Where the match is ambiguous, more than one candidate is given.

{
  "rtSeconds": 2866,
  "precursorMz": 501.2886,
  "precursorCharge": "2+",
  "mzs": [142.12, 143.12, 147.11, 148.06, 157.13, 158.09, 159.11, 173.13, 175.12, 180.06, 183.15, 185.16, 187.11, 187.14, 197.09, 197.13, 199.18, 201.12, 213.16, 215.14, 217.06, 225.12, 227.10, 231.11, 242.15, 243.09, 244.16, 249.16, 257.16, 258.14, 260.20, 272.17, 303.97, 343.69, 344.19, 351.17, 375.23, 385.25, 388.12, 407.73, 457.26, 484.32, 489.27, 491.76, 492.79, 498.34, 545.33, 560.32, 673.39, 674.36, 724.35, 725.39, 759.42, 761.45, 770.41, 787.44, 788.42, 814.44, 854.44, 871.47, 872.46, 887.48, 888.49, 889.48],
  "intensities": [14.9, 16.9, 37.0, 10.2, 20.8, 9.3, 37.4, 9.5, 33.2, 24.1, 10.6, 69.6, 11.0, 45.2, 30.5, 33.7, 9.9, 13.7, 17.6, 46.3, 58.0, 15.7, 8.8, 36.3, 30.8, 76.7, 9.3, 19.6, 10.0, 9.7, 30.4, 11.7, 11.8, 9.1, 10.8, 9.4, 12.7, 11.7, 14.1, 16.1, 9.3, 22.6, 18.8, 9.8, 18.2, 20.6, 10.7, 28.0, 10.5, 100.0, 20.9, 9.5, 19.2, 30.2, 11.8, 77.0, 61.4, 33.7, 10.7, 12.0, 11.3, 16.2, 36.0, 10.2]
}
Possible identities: {"LTLNANSIR": "very high"}
Modified residues: none
Elemental formula: C42H76N14O14
Error: -3.9 ppm
Matched intensity: 32%
Cleavages seen: 7 of 8
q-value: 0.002
Protein match: Aspartoacylase (ASPA, P46446)
Protein positions: 301-309
Peak assignments:
- y1, 175.12
- y3, 375.23
- y4, 489.27
- y5, 560.32
- y6, 674.36
- y7, 787.44
- y8, 888.49
- b2, 215.14
- y1-NH3, 158.09
- y7-NH3, 770.41
- y8-NH3, 871.47
- b2-H2O, 197.13
- a2, 187.14
- prec-NH3 2+, 492.79

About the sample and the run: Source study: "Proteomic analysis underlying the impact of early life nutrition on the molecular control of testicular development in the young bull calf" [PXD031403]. Sampled organism(s): Bos taurus. Sample details: material: testes parenchyma. Enzyme: trypsin. The measurements used Q Exactive as the mass spectrometer and HCD for fragmentation.